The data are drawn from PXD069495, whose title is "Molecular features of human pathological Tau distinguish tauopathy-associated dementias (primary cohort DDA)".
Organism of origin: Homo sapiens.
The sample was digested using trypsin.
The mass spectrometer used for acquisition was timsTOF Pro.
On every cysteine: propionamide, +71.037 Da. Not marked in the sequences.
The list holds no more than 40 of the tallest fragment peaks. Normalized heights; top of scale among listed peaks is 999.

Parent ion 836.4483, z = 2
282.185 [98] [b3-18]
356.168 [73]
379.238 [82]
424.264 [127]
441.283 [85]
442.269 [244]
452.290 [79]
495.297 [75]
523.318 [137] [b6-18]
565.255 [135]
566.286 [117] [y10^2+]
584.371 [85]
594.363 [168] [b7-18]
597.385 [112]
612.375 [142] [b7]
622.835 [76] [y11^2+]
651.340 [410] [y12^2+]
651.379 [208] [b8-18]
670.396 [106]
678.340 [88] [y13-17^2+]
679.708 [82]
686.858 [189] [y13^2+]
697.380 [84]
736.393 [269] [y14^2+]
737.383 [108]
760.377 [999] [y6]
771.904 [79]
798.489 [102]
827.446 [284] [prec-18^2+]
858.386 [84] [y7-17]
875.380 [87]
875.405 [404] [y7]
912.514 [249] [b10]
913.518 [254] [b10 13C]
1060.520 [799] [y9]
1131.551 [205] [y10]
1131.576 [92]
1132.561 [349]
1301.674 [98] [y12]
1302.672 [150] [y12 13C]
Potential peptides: {"VTVAGLAGKDPVQCSR": 0.99}
Molecular formula: C70H122N22O23S | Bonds covered: 8 of 15 | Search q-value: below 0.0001 | Protein: Parkinson disease protein 7 (PARK7, Q99497) | Taxon: Homo sapiens | Neutral mass: 1670.882 Da | Stretches of unproven order: V1-T2, G8-K9, P11-R16